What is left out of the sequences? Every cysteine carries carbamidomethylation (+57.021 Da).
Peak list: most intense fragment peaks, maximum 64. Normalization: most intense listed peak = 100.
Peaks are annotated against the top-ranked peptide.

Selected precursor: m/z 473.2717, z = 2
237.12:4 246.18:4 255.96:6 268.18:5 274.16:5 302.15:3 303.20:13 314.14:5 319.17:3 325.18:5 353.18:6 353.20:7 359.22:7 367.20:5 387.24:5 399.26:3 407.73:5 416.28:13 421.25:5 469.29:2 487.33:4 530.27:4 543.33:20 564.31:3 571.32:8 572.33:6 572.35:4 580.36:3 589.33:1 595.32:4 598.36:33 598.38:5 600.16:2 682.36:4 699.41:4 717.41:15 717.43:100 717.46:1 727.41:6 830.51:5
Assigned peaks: y2 at 246.18; y3 at 303.20; y4 at 416.28; y5 at 487.33; y7 at 717.43; y7²⁺ at 359.22; y8 at 830.51; b5 at 530.27; y4-NH3 at 399.26; y7-H2O at 699.41; b7-H2O at 682.36
Top hit: DLFT[Dehydrated]ALGVK
Match confidence: probable, 90%
Theoretical neutral mass: 944.5331 Da
Precursor mass error: -4.5 ppm
From protein: NADH-quinone oxidoreductase (nuoG, A0A0H3C8S6)
Protein's organism: Caulobacter vibrioides
Stretches of unproven order: F3-T4, V8-K9

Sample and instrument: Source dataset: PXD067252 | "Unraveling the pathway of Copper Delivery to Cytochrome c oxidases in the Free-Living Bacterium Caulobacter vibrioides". The sample originates from Caulobacter vibrioides NA1000. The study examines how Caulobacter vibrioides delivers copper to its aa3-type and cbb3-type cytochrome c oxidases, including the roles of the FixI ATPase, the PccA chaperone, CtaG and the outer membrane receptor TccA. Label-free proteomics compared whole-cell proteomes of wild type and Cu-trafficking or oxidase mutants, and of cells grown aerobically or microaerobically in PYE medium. Conditions of this sample: strain: NA1000; material: whole cells. Enzyme: trypsin. Instrument | timsTOF Pro.